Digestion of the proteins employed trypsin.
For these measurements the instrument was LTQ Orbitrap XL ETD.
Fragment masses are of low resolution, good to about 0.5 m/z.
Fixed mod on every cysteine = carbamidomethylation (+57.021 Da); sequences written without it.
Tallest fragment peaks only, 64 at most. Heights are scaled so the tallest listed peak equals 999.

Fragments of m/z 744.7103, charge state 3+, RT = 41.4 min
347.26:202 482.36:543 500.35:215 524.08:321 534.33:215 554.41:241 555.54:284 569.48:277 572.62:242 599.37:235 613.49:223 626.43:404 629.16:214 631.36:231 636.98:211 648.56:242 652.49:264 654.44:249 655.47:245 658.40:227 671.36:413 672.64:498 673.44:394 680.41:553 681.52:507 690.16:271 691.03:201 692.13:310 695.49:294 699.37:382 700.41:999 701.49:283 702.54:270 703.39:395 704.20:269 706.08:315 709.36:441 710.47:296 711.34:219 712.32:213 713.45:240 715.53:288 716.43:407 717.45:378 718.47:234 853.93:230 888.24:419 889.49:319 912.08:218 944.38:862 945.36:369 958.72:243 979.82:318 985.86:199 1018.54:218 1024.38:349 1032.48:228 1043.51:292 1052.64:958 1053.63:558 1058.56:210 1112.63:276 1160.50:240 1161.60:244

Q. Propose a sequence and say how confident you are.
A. KGMETENEQLKDELQIAQK
ID confidence: 0.99
Next best: none in contention

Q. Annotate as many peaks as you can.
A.
700.41,y6
944.38,y8
958.72,y16^2+
1024.38,y17^2+
1052.64,y18^2+
524.08,b9^2+
1160.50,b10
979.82,b17^2+
1043.51,b18^2+ or y18-H2O^2+
701.49,y6 M+1
945.36,y8 M+1

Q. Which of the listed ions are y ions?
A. y6, y8, y16, y17 and y18.

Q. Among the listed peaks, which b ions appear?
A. b9, b10 and b17.

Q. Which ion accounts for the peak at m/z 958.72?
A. The ion observed at m/z 958.72 is y16^2+. It represents the last 16 residues (ETENEQLKDELQIAQK), charge 2+.

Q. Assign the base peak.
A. For m/z 700.41, the assignment is y6: the last 6 residues (LQIAQK), charge 1+.